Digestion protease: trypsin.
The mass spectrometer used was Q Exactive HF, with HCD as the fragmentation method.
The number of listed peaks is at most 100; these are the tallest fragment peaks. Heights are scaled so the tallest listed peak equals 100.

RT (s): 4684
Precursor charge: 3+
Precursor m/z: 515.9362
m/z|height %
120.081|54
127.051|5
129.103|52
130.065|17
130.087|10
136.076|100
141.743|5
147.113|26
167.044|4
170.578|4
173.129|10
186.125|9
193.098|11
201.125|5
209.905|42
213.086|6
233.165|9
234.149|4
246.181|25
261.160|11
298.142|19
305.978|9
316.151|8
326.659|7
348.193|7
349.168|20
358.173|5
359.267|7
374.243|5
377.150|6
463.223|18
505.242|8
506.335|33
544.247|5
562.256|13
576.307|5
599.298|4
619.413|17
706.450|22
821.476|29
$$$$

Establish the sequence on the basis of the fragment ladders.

The neutral mass is 1544.787 Da for the 3+ precursor at m/z 515.9362.

y ions: C-terminus first, starting mass water plus a proton (19.018):
y1 147.113: +128.095 = K
y2 246.181: +99.068 = V
y3 359.267: +113.086 = L/I
y4 506.335: +147.068 = F
y5 619.413: +113.078 = L/I
y6 706.450: +87.037 = S
y7 821.476: +115.026 = D
Mass difference, last y ion to MH+: 724.32 = residues not identified by this step

b fragments, read from the N-terminus, starting with one proton (1.007):
b2 186.125: +185.118 = possibly G + K
b4 358.173: +172.048 = possibly D + G
b5 505.242: +147.069 = F
b6 562.256: +57.014 = G

Across the two ladders, b 562.256 to the complement of y 821.476: 163.07 = Y

These singly charged ions give only part of the sequence: [185.118 Da][172.048 Da]FGYDSLFLVK. L = Leu or Ile.

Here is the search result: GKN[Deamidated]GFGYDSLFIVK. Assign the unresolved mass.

185.118 Da is GK, whose residues add up to 185.116.
172.048 Da is N[Deamidated]G, whose residues add up to 172.048.
The peptide's calculated mass is 1544.787 Da.

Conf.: 95%
Interpreted peaks: Imm-F = 120.081 | y1-H2O = 129.103 | y1-NH3 = 130.087 | Imm-Y = 136.076 | y1 = 147.113 | internal SL-CO = 173.129 | b2 = 186.125 | internal SL = 201.125 | internal LF-CO = 233.165 | y2 = 246.181 | internal LF = 261.160 | internal DSL-H2O = 298.142 | internal DSL = 316.151 | internal SLF = 348.193 | b4 = 358.173 | y3 = 359.267 | internal LFI = 374.243 | internal DSLF = 463.223 | b5 = 505.242 | y4 = 506.335 | b6-H2O = 544.247 | b6 = 562.256 | y5 = 619.413 | y6 = 706.450 | y7 = 821.476